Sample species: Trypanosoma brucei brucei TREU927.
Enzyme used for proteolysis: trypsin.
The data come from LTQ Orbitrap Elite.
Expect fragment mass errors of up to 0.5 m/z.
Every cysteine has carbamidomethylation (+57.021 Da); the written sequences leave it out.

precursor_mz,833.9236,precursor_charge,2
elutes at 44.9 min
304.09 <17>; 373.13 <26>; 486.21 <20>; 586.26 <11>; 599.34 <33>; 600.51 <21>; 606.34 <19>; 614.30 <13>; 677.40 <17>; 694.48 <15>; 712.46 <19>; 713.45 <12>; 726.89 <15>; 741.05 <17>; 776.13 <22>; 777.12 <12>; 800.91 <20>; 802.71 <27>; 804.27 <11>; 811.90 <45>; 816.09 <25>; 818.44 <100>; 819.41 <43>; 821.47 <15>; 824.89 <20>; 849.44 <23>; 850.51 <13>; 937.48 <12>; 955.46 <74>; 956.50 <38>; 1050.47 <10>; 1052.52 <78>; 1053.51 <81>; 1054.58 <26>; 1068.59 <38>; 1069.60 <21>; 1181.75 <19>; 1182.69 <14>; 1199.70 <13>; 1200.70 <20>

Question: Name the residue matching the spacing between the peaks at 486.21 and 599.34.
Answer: A gap of 113.13 fits leucine or isoleucine (L/I), residue mass 113.08.

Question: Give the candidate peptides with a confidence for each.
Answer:
1. DAWLLLHPDEGVSSK (very strong)

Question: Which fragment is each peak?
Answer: 304.09 -> y3-NH3, 373.13 -> b3, 486.21 -> b4, 599.34 -> b5, 606.34 -> y6, 694.48 -> b6-H2O, 712.46 -> b6, 741.05 -> y13++, 818.44 -> y8, 819.41 -> y8 isotope, 821.47 -> a7, 824.89 -> precursor-H2O++, 849.44 -> b7, 850.51 -> b7 isotope, 937.48 -> y9-H2O, 955.46 -> y9, 956.50 -> y9 isotope, 1068.59 -> y10, 1069.60 -> y10 isotope, 1181.75 -> y11, 1182.69 -> y11 isotope

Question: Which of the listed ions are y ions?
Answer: y6, y8, y9, y10, y11 and y13.